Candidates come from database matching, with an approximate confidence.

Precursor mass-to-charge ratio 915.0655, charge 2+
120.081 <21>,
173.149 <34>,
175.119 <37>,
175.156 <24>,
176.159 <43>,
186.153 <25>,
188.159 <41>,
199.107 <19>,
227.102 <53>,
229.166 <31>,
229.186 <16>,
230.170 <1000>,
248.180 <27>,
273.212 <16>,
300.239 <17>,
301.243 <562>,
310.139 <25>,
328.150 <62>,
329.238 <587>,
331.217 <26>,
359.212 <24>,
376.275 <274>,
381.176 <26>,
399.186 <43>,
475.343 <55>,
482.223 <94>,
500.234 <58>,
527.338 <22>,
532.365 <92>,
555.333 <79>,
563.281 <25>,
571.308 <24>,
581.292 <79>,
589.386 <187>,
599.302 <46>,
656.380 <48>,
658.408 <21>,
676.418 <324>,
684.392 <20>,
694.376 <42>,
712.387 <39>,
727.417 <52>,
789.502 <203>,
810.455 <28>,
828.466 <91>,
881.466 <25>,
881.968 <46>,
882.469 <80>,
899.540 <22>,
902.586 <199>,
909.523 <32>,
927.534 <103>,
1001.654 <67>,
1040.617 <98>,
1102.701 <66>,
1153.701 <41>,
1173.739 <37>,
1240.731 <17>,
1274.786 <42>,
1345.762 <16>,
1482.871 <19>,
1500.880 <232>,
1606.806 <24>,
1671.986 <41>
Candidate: [TMT6plex]-VPETATVLLSGGVK[TMT6plex] [99%]
Molecular formula: C77[13C]8H147N17[15N]2O24
Monoisotopic mass: 1828.1075 Da
Share of listed intensity explained: 84%
Source protein: TRPL translocation defect protein 14 (Ttd14, Q7K556)
Position in protein: 100-113
Species: Drosophila melanogaster
Observed mass: 1828.116 Da
Marked peaks: 230.170 tag ion, 329.238 b1, 301.243 a1, 676.418 y5, 376.275 y1, 1500.880 y13, 789.502 y6, 902.586 y7, 589.386 y4, 927.534 b7, 1040.617 b8, 532.365 y3, 828.466 b6, 555.333 b3, 1001.654 y8, 1102.701 y9, 328.150 int PET, 500.234 int PETAT, 475.343 y2, 227.102 int PE, 727.417 b5, 656.380 b4, 599.302 int PETATV, 399.186 int PETA, 1274.786 y11, 1153.701 b9, 1173.739 y10, 909.523 b7-H2O, 810.455 b6-H2O, 310.139 int PET-H2O, 527.338 a3, 899.540 a7, 658.408 y5-H2O, 199.107 int PE-CO, 1482.871 y13-H2O, 1240.731 b10

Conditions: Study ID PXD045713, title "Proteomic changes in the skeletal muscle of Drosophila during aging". The biological material was derived from Drosophila melanogaster. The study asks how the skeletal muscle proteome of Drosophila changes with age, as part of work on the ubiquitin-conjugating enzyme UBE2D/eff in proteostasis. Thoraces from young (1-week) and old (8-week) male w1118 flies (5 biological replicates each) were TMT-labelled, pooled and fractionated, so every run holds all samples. Recorded for this sample: run type: fraction series; strain: w1118; material: thorax (skeletal muscle), male; mixed conditions: age 1 week and 8 weeks; fraction: 7. Proteolytic enzyme: trypsin. Acquisition details: instrument Orbitrap Fusion, fragmentation HCD.